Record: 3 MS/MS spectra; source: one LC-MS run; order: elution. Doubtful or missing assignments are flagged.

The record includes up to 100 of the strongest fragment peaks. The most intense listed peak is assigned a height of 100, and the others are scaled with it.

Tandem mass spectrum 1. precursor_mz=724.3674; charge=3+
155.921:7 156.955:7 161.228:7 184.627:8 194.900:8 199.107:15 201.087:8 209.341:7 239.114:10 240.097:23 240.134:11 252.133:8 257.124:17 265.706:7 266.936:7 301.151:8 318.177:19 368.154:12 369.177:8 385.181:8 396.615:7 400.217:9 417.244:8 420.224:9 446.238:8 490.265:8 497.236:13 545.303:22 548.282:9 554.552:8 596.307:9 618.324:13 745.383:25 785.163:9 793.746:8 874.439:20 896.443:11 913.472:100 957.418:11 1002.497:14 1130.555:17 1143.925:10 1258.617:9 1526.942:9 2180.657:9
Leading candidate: TPPPPQQQQQQPAAEGAVNGK
Match confidence: confident
Peaks accounted for: y3+ 318.177, y4+ 417.244, y6+ 545.303, y8+ 745.383, y10+ 913.472, b2+ 199.107, b5+ 490.265, b6+ 618.324, b8+ 874.439, b9+ 1002.497, b10+ 1130.555, b11+ 1258.617, y3-NH3+ 301.151, y4-NH3+ 400.217, y10-NH3+ 896.443, internal AE 201.087, internal PAA 240.134, internal QQ 257.124, internal PAAE 369.177, internal QQQ 385.181, internal PPPQ 420.224, internal PAAEGA 497.236, internal PPPQQ 548.282

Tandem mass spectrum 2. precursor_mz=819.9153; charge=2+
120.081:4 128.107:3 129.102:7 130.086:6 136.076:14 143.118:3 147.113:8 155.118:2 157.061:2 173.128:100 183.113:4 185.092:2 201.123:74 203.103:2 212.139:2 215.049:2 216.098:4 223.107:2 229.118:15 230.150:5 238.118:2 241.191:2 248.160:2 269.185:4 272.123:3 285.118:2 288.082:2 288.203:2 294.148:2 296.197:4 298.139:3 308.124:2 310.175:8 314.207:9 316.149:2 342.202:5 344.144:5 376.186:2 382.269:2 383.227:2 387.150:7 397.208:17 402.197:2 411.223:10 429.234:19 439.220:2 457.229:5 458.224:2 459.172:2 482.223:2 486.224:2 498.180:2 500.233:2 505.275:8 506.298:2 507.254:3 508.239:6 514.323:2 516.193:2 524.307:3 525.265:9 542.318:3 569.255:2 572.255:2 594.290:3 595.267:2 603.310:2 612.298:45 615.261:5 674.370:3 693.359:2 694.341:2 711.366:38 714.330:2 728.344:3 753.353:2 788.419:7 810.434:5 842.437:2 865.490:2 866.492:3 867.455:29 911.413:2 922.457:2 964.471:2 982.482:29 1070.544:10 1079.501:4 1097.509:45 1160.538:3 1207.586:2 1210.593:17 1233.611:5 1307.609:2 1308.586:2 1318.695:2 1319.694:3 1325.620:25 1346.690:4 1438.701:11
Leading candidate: SILDLDDGVVSQSYK
Match confidence: likely
Peaks accounted for: y1+ 147.113, y2+ 310.175, y3+ 397.208, y4+ 525.265, y5+ 612.298, y6+ 711.366, y7+ 810.434, y8+ 867.455, y9+ 982.482, y10+ 1097.509, y11+ 1210.593, y12+ 1325.620, y13+ 1438.701, b2+ 201.123, b3+ 314.207, b4+ 429.234, b5+ 542.318, y1-H2O+ 129.102, y1-NH3+ 130.086, y4-H2O+ 507.254, y4-NH3+ 508.239, y5-H2O+ 594.290, y5-NH3+ 595.267, y6-H2O+ 693.359, y6-NH3+ 694.341, y9-H2O+ 964.471, y10-H2O+ 1079.501, y12-H2O+ 1307.609, y12-NH3+ 1308.586, b2-H2O+ 183.113, b3-H2O+ 296.197, b4-H2O+ 411.223, b5-H2O+ 524.307, a2+ 173.128, a5+ 514.323, internal SQ 216.098, internal LD 229.118, internal DGV 272.123, internal DDG 288.082, internal ILD 342.202, internal DLD 344.144, internal DDGV 387.150, internal VSQS 402.197, internal LDLD 457.229, internal DLDD 459.172, immonium Y 136.076

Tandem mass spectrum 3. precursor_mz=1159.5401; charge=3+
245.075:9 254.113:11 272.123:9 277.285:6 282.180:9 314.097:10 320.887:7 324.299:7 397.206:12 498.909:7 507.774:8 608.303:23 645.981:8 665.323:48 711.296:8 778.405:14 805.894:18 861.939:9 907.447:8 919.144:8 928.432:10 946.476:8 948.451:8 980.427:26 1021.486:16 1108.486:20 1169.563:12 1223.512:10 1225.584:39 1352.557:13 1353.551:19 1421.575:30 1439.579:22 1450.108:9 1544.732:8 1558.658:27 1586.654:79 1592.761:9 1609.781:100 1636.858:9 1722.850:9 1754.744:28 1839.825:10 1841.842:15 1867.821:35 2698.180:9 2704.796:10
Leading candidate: C[Pyro-carbamidomethyl]FESGRLFQDESFPALPSSLGFNELGPNSYK
Match confidence: likely
Peaks accounted for: y3+ 397.206, y5+ 608.303, y6+ 665.323, y7+ 778.405, y8+ 907.447, y9+ 1021.486, y11+ 1225.584, y15+ 1609.781, y16+ 1722.850, y16++ 861.939, b8+ 980.427, b9+ 1108.486, b10+ 1223.512, b11+ 1352.557, b12+ 1439.579, b13+ 1586.654, b15+ 1754.744, b16+ 1867.821, y15-NH3+ 1592.761, b12-H2O+ 1421.575, b12-H2O++ 711.296, a13+ 1558.658, a16+ 1839.825, internal DE 245.075, internal PSS-H2O 254.113, internal PSS 272.123, internal PAL 282.180, b11+ 13C 1353.551

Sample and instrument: Source organism: Sparus aurata. Conditions of this sample: material: skin mucus; treatment: hypoxia. Digested with trypsin. Measurements were performed with Q Exactive as the instrument.